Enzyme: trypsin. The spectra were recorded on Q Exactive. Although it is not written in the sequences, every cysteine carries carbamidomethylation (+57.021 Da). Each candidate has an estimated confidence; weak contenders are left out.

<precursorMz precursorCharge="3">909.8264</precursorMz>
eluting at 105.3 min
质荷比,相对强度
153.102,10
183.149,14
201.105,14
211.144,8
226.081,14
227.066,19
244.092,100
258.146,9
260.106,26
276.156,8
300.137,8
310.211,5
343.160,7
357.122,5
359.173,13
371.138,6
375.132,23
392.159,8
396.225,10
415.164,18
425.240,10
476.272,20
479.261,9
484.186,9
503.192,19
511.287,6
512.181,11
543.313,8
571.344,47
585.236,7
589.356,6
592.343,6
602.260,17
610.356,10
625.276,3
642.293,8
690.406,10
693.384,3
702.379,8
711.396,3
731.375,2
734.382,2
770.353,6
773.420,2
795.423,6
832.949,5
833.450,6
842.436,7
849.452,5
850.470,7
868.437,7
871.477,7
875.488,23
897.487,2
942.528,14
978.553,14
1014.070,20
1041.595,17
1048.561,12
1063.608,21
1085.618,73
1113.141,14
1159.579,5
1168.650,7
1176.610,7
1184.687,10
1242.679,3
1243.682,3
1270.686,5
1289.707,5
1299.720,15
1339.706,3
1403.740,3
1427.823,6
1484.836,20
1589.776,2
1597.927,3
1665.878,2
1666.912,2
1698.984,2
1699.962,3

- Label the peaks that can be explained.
  244.092,b2
1085.618,y10
571.344,y5-H2O
260.106,internal-QM
875.488,y8
375.132,b3
1063.608,y21 2+
1484.836,y14
476.272,y4
1014.070,y20 2+
227.066,b2-NH3
503.192,b4
602.260,b5
1299.720,y12
978.553,y19 2+
226.081,b2-H2O
1113.141,y22 2+
183.149,internal-PI-CO
359.173,internal-MQV
690.406,y6
1184.687,y11
396.225,internal-PIGQ
425.240,internal-DVPI
610.356,internal-PIGQTI
258.146,y2-H2O
543.313,y10 2+
211.144,internal-PI
276.156,y2
871.477,y25 3+
585.236,b5-NH3
1168.650,y23-NH3 2+
589.356,y5
1427.823,y13
357.122,b3-H2O
310.211,internal-VPI
1597.927,y15
1242.679,y24 2+
1698.984,y16

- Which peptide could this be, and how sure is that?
  * DQMQVVAGSLTLGKDVPIGQTITVEK | 99%